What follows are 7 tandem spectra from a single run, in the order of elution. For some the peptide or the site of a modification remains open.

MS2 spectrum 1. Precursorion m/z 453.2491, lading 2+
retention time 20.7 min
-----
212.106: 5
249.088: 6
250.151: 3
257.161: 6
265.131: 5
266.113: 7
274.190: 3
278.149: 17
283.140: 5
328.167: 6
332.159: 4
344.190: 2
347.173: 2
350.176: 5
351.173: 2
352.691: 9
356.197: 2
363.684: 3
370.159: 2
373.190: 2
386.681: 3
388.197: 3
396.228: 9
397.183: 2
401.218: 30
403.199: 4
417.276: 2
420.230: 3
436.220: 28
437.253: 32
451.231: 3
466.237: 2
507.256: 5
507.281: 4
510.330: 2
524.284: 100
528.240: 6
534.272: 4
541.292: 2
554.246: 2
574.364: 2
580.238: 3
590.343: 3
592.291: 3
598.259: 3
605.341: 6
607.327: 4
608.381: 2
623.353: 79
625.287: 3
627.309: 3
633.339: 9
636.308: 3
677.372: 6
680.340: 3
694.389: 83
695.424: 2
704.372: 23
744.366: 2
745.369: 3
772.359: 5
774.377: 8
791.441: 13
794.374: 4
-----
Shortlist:
#1 NPAVSYVR (prob. 99%)
Theoretical neutral mass: 904.4767 Da
Bond coverage: 6 of 7
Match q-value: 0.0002
Termini: one end was not made by the enzyme
Peaks accounted for:
212.11: b2
257.16: y2-NH3
265.13: b3-H2O
266.11: b3-NH3
274.19: y2
283.14: b3
396.23: y7^2
420.23: y3-NH3
437.25: y3
451.23: b5-H2O
507.26: y4-NH3
524.28: y4
605.34: y5-H2O
623.35: y5
677.37: y6-NH3
694.39: y6
791.44: y7

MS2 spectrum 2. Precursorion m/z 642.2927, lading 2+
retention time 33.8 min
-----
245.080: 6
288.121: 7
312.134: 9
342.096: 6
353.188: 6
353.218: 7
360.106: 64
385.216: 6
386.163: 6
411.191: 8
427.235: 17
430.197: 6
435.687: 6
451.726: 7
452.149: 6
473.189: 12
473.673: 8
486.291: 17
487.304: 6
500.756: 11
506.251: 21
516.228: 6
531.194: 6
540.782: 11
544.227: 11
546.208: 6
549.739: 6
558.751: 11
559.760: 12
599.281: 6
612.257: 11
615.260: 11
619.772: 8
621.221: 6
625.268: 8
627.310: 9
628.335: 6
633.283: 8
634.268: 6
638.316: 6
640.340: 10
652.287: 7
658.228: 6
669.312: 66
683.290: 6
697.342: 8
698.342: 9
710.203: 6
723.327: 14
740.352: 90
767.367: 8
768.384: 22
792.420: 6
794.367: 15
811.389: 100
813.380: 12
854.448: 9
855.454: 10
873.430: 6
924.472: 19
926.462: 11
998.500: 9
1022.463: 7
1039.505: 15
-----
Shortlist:
#1 EDDLAYAETEK (prob. 90%)
#2 EDDLAAYETEK (prob. 5%)
Two adjacent residues could be the other way round.
Theoretical neutral mass: 1282.5565 Da
Bond coverage: 5 of 10
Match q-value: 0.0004
Termini: one end was not made by the enzyme
Peaks accounted for under the best match:
245.08: b2
342.10: b3-H2O
360.11: b3
473.19: b4
506.25: y4
544.23: b5
633.28: prec-H2O^2
723.33: y6-NH3
740.35: y6
794.37: y7-NH3
811.39: y7
924.47: y8
1022.46: y9-NH3
1039.51: y9

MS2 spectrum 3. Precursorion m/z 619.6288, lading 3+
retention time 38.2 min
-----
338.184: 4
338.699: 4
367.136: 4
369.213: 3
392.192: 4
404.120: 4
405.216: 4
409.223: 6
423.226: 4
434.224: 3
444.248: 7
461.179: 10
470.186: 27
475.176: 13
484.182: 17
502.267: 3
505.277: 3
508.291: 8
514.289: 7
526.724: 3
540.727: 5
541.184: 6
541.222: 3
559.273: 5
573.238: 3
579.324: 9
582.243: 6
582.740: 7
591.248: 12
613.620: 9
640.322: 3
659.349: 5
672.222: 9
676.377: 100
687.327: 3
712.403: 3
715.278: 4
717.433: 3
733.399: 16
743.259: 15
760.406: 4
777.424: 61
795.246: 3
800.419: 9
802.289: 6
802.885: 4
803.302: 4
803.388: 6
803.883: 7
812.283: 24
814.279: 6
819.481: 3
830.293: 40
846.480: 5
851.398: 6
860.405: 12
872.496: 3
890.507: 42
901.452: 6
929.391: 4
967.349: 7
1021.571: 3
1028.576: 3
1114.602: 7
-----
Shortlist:
#1 HN(+0.98)NC(+71.04)MASHLTPAVYAR (prob. 65%)
#2 HNN(+0.98)C(+71.04)MASHLTPAVYAR (prob. 35%)
The peaks do not settle the modification site.
Peaks accounted for under the best match:
338.18: internal SHL
338.70: y6^2
367.14: b3
369.21: internal TPAV
392.19: y3-NH3
405.22: internal AVYA
409.22: y3
475.18: b8-H2O^2
484.18: b8^2
502.27: internal PAVYA
505.28: y9-H2O^2
508.29: y4
514.29: y9^2
540.73: b9^2
541.18: b4
579.32: y5
582.24: b10-H2O^2
582.74: b10-NH3^2
591.25: b10^2
613.62: prec-H2O^3
659.35: y6-NH3
672.22: b5
676.38: y6
743.26: b6
760.41: y7-NH3
777.42: y7
802.89: y14^2
803.39: y14^2+i
803.88: y14^2+2i
812.28: b7-H2O
830.29: b7
851.40: y15-H2O^2
860.41: y15^2
872.50: y8-H2O
890.51: y8
967.35: b8
1114.60: y10

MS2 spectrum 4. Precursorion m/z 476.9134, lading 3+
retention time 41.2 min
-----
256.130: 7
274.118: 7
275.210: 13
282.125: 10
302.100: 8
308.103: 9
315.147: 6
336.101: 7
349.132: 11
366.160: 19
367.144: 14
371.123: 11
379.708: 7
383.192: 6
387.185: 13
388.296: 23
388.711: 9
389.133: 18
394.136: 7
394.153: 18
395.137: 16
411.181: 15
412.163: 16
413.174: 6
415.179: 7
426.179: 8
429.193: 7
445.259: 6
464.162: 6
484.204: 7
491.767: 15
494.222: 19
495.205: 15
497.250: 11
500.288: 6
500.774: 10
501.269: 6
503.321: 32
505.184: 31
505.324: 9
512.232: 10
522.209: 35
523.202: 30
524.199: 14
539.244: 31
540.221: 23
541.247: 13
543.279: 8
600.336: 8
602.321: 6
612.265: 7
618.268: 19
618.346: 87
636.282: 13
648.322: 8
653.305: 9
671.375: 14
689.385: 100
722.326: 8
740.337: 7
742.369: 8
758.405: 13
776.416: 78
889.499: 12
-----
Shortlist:
#1 N(-17.03)QWQLSADDLKK (prob. 40%)
#2 NQ(-17.03)WQLSADDLKK (prob. 25%)
The peaks do not settle the modification site.
Peaks accounted for under the best match:
275.21: y2
302.10: internal ADD
315.15: internal QW
379.71: y7-H2O^2
387.19: internal LSAD
388.30: y3
388.71: y7^2
389.13: internal SADD
394.15: b3-H2O
395.14: b3-NH3
412.16: b3
445.26: y8^2
500.77: y9-NH3^2
503.32: y4
522.21: b4-H2O
540.22: b4
600.34: y5-H2O
602.32: y10^2
618.35: y5
636.28: b5-NH3
653.31: b5
671.38: y6-H2O
689.39: y6
722.33: b6-H2O
740.34: b6
758.41: y7-H2O
776.42: y7
889.50: y8

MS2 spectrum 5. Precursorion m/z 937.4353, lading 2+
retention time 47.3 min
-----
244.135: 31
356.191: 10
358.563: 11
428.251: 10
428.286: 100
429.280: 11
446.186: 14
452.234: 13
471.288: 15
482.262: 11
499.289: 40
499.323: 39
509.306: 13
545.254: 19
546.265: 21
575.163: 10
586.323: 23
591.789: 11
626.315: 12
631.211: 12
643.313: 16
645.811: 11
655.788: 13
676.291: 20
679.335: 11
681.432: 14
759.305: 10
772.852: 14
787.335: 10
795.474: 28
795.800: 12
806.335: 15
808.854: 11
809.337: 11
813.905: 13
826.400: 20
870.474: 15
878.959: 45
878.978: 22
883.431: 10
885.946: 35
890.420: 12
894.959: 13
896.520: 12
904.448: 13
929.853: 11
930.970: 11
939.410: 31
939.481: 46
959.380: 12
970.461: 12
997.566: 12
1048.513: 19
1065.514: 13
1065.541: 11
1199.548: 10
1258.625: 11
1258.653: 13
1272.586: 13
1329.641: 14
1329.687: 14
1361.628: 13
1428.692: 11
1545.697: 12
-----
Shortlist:
#1 HLSNVSSTGSIDMVDSPQ (prob. 75%)
Peaks accounted for:
446.19: y4
545.25: y5
676.29: y6
826.40: b8
883.43: b9
970.46: b10
1065.54: b11-H2O
1428.69: b14

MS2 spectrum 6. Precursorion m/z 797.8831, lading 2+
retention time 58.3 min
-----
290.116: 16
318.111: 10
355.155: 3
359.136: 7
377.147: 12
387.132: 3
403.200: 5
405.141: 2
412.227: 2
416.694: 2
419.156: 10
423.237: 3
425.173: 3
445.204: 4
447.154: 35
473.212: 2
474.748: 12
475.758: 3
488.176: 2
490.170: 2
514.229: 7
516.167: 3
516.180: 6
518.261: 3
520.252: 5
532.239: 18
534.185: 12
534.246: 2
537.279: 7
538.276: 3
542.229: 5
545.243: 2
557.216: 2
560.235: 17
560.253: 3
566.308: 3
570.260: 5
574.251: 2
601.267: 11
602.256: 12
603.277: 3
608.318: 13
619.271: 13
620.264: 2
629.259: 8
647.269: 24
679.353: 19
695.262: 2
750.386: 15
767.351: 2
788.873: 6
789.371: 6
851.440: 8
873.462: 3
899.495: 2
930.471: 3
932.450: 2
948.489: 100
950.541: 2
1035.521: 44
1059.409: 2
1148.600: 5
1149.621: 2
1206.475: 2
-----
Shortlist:
#1 N(-17.03)GYELSPTAAANFTR (prob. 70%)
Peaks accounted for:
290.12: a3
318.11: b3
419.16: a4
423.24: y3
447.15: b4
474.75: y9^2
518.26: y10^2
520.25: y4-NH3
532.24: a5
537.28: y4
542.23: b5-H2O
560.24: b5
608.32: y5
619.27: a6
629.26: b6-H2O
647.27: b6
679.35: y6
750.39: y7
788.87: prec-H2O^2
789.37: prec-NH3^2
851.44: y8
930.47: y9-H2O
948.49: y9
1035.52: y10
1148.60: y11

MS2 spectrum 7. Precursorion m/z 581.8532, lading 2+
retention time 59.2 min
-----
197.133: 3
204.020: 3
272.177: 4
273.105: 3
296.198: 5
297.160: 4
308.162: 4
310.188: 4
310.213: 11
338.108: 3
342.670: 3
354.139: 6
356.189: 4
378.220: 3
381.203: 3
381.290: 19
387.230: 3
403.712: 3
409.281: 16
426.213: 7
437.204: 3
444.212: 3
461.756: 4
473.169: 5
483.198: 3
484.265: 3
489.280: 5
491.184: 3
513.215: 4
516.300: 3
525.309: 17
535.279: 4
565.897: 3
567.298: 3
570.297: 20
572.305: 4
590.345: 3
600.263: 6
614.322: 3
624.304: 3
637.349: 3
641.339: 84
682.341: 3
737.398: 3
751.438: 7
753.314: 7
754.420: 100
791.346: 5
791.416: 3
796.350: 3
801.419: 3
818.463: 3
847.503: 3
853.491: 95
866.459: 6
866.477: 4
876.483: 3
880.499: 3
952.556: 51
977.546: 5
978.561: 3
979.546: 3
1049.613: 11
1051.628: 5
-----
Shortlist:
#1 LPVVLAN(-17.03)GQIR (prob. 40%)
#2 LPVVLANGQ(-17.03)IR (prob. 30%)
The peaks do not settle the modification site.
Peaks accounted for under the best match:
296.20: internal PVV
310.21: b3
354.14: internal AN(-17.03)GQ
409.28: b4
525.31: y10^2
570.30: y5
624.30: y6-NH3
641.34: y6
737.40: y7-NH3
754.42: y7
853.49: y8
952.56: y9
1049.61: y10

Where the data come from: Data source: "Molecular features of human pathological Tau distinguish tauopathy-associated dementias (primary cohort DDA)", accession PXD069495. The sample under study is from Homo sapiens. The sample: material: cerebral cortex; clinical group: Alzheimer disease; extract: sarkosyl-insoluble fraction. Proteins were subjected to digestion with trypsin. The measurements were made on timsTOF Pro.